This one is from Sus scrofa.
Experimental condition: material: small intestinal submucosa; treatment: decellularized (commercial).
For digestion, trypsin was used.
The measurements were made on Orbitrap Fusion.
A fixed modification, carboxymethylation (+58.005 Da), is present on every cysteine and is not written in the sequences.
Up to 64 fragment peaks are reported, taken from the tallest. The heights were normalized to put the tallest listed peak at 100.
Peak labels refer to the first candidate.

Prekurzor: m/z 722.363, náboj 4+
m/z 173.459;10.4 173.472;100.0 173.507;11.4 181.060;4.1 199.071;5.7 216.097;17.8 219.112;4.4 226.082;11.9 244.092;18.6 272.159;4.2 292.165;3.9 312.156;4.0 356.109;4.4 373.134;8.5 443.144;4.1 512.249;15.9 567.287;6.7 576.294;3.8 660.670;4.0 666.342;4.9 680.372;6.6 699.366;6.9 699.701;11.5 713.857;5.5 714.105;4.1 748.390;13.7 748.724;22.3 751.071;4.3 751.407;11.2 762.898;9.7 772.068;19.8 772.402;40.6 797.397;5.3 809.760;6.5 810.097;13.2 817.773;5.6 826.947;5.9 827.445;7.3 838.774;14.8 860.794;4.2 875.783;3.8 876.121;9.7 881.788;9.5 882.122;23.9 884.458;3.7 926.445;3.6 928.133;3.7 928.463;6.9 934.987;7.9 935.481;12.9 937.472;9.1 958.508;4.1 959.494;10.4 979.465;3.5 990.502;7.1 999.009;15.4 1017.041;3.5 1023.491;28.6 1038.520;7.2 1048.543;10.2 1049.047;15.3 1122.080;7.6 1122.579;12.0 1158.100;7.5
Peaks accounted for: 797.397 y6 | 926.445 y7 | 1023.491 y8 | 512.249 y8++ | 576.294 y9++ | 762.898 y12++ | 826.947 y13++ | 884.458 y14++ | 934.987 y15++ | 999.009 y16++ | 666.342 y16+++ | 1048.543 y17++ | 699.366 y17+++ | 1122.080 y18++ | 748.390 y18+++ | 772.068 y19+++ | 809.760 y20+++ | 838.774 y21+++ | 881.788 y22+++ | 244.092 b2 | 373.134 b3 | 959.494 y8-CH4SO | 567.287 y9-H2O++ | 990.502 y16-NH3++ | 226.082 b2-H2O | 356.109 b3-NH3 | 443.144 b4-NH3 | 216.097 a2 | 272.159 int SLA | 699.701 y17+++ iso1 | 748.724 y18+++ iso1 | 772.402 y19+++ iso1 | 810.097 y20+++ iso1 | 827.445 y13++ iso1 | 882.122 y22+++ iso1 | 935.481 y15++ iso1 | 1049.047 y17++ iso1 | 1122.579 y18++ iso1
Ranked matches: {"NEESLAFVQTDKPIYKPEQTVM[Oxidation]FR": "99%"}
Modifications: oxidation on M22 | Chemical formula: C129H200N32O41S | Intensity explained: 64% | Bonds covered: 15 of 23 | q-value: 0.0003 | Measured neutral mass: 2885.423 Da | Residues whose order the peaks leave open: N1-E2, P13-Y15, Q19-R24